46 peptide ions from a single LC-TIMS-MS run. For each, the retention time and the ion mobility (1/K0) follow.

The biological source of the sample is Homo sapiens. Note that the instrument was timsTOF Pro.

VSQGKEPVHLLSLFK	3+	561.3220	57.3	0.877
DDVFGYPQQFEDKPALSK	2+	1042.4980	62.6	1.214
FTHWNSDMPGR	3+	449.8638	34.7	0.778
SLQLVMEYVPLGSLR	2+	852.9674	94.1	1.067
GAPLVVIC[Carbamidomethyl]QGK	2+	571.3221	45.7	0.917
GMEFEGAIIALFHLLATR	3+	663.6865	113.4	0.961
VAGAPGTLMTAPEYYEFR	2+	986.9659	73.4	1.169
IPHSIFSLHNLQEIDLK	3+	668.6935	70.8	0.880
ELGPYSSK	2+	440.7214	22.8	0.794
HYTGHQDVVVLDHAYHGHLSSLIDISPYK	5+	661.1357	61.6	0.955
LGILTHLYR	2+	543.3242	50.9	0.925
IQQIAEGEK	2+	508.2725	20.7	0.835
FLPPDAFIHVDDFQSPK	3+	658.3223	77.5	0.850
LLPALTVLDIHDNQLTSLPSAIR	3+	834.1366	96.3	0.984
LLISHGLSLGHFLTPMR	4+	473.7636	73.1	0.848
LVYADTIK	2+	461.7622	37.8	0.822
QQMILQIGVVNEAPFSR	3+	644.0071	82.0	0.949
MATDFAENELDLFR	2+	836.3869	84.3	1.075
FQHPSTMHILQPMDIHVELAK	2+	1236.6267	63.8	1.309
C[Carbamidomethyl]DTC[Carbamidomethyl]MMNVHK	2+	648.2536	22.7	0.930
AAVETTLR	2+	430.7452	24.6	0.787
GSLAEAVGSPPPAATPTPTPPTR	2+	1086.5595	54.1	1.202
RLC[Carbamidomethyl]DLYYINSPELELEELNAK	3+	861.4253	82.8	0.961
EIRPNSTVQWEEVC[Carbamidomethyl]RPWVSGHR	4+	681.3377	52.7	0.920
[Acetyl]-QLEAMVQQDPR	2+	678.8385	54.7	0.970
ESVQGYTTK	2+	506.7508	19.6	0.838
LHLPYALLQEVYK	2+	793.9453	78.1	1.091
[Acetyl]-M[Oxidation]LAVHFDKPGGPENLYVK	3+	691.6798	63.8	0.900
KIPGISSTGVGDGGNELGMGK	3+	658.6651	51.3	0.875
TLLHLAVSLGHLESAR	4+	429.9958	64.4	0.848
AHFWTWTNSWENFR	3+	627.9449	76.3	0.857
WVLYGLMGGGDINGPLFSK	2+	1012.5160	100.5	1.169
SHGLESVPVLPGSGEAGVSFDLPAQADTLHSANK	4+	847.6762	74.9	1.130
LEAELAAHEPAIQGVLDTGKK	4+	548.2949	56.7	0.891
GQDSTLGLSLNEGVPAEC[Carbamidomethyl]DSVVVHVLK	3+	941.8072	79.2	1.057
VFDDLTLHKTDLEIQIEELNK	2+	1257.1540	76.5	1.340
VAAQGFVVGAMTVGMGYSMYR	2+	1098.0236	88.7	1.224
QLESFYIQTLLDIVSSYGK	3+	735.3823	112.5	0.982
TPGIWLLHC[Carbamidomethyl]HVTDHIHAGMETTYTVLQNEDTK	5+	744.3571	71.6	1.001
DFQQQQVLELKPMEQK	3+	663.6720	56.8	0.940
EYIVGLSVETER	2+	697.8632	58.1	1.012
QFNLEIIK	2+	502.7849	62.5	0.877
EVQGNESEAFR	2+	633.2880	26.3	0.951
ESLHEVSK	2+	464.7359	4.7	0.812
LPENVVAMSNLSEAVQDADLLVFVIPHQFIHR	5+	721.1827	110.6	0.951
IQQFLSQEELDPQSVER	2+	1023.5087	63.9	1.176